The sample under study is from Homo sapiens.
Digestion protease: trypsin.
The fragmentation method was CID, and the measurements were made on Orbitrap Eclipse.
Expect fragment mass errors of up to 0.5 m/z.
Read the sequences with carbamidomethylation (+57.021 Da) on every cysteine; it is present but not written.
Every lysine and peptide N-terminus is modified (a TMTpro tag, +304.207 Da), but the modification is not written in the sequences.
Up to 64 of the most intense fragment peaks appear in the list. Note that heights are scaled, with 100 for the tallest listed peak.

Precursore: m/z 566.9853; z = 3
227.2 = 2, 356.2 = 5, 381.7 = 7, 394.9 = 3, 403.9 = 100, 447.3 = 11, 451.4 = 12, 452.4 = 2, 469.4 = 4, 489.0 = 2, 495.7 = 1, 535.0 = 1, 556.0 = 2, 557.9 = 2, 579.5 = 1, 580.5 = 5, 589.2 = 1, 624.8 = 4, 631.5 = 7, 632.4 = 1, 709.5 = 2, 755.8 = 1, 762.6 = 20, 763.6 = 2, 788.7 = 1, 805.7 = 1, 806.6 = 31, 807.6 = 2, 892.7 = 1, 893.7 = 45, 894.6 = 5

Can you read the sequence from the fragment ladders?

The neutral mass is 1697.934 Da for the 3+ precursor at m/z 566.9853.

y series, read from the C-terminus, starting from water plus a proton (19.018):
y1 451.4: +432.4 = K(+304.21)
y2 580.5: +129.1 = E
y3 709.5: +129.0 = E
y4 806.6: +97.1 = P
Last y ion to whole peptide (MH+): 892.3 = a mass that would fit K(+304.21) + R, after taking off the terminal +304.21

b ions in order from the N-terminus, measured from a proton (1.007):
b? 631.5: +630.5 = possibly Y + Y, after taking off the terminal +304.21
b? 762.6: +131.1 = M
b? 893.7: +131.1 = M

From these steps alone: (630.5 Da)MMPEEK.

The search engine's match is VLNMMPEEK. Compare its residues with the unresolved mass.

(tmtpro)-VLN weighs 630.403, for the gap of 630.5.
Total: 1697.934 Da calculated, 1697.934 Da from the precursor.

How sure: 99%
Marked peaks:
451.4 → y1
580.5 → y2
709.5 → y3
806.6 → y4
403.9 → y4 2+
469.4 → y5 2+
631.5 → b3
762.6 → b4
381.7 → b4 2+
893.7 → b5
447.3 → b5 2+
394.9 → y4-H2O 2+
452.4 → y1 13C
632.4 → b3 13C
763.6 → b4 13C
807.6 → y4 13C
894.6 → b5 13C